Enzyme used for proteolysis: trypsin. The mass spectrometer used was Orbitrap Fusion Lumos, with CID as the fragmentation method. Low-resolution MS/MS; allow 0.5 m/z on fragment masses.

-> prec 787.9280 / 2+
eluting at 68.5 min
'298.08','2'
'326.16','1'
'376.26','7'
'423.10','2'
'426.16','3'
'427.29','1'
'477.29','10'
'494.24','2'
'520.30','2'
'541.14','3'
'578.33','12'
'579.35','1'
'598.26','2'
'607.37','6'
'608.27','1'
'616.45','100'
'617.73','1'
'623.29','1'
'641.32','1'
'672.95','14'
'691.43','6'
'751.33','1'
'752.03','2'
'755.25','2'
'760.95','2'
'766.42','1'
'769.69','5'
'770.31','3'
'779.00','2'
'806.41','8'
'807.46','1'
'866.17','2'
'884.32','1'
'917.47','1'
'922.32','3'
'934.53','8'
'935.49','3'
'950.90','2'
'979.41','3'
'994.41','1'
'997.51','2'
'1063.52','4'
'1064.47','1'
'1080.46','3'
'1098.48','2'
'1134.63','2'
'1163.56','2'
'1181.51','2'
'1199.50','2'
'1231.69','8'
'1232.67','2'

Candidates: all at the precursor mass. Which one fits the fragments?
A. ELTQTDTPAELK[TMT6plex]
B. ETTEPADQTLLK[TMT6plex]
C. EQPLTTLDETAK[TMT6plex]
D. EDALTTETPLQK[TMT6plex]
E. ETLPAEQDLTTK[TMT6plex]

Candidate E: ETLPAEQDLTTK[TMT6plex]. Number of matched b and y ions: 4 for A, 3 for B, 2 for C, 3 for D and 17 for E.

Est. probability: 99%
Fragment annotation: y1 (376.26) | y2 (477.29) | y3 (578.33) | y3 M+1 (579.35) | y9-H2O 2+ (607.37) | y9 2+ (616.45) | b6 (641.32) | y10 2+ (672.95) | y4 (691.43) | y5 (806.41) | y5 M+1 (807.46) | y6 (934.53) | y6 M+1 (935.49) | b9-H2O (979.41) | y7 (1063.52) | y7 M+1 (1064.47) | b10-H2O (1080.46) | b10 (1098.48) | y9 (1231.69) | y9 M+1 (1232.67)